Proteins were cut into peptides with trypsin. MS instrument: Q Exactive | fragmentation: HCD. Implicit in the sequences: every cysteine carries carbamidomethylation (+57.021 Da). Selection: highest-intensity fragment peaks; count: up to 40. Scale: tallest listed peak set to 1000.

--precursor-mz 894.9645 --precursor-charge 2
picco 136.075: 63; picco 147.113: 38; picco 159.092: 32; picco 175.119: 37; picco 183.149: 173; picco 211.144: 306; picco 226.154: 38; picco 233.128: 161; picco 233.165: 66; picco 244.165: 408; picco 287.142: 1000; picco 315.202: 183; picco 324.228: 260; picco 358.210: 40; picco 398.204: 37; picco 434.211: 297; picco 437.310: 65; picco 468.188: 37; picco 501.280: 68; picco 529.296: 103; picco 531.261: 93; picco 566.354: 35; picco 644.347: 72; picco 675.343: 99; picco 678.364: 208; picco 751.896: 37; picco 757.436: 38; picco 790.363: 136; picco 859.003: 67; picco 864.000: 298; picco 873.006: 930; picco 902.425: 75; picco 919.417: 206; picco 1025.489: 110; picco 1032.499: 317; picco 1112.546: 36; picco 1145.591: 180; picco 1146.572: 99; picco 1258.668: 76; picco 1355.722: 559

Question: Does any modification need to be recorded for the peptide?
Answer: Yes, as follows: acetylation on the N-terminus.

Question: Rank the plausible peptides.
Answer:
  (ac)-MLFPLLLEDSSWAPK 0.99

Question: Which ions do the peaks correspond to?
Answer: 147.113 -> y1, 244.165 -> y2, 315.202 -> y3, 501.280 -> y4, 675.343 -> y6, 790.363 -> y7, 919.417 -> y8, 1032.499 -> y9, 1145.591 -> y10, 1258.668 -> y11, 1355.722 -> y12, 678.364 -> y12 2+, 751.896 -> y13 2+, 287.142 -> b2, 434.211 -> b3, 531.261 -> b4, 644.347 -> b5, 757.436 -> b6, 226.154 -> y2-H2O, 183.149 -> int. PL-CO, 211.144 -> int. PL, 324.228 -> int. PLL, 358.210 -> int. LFP, 437.310 -> int. PLLL, 566.354 -> int. PLLLE, 159.092 -> W immonium

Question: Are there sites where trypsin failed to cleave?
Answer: Count: 0.